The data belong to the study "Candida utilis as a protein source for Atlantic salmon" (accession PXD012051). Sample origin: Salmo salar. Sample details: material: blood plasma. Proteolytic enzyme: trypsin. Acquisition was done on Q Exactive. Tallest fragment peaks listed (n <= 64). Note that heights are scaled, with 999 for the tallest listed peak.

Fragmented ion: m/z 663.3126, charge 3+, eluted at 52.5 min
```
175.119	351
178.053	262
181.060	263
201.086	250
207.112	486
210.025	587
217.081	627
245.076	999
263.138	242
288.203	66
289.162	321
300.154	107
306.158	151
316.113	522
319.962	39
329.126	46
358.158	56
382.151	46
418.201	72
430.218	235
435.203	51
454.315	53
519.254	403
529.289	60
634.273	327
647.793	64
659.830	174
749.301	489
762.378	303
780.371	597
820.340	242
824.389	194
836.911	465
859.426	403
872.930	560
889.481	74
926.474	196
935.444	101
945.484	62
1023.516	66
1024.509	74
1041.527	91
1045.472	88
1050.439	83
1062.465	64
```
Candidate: DEAIIRVENQADDTENR
Certainty: 99%
Molecular formula: C79H130N26O34 | Monoisotopic mass: 1986.9243 Da | Error: -4.2 ppm | Matched intensity: 53% | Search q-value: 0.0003 | Protein: Apolipoprotein B-100 (LOC106571178, A0A1S3M854) | Taxon: Salmo salar | Precursor neutral mass: 1986.916 Da | Residues the ladder does not order: D1-E2, I5-Q10
Peaks accounted for: y1 (175.119); int(EA) (201.086); a2 (217.081); b2 (245.076); y2 (289.162); b3 (316.113); y3 (418.201); int(AIIR) (454.315); y4 (519.254); y5 (634.273); y6 (749.301); y13 2+ (780.371); y7 (820.340); y14 2+ (836.911); b9-NH3 (1023.516)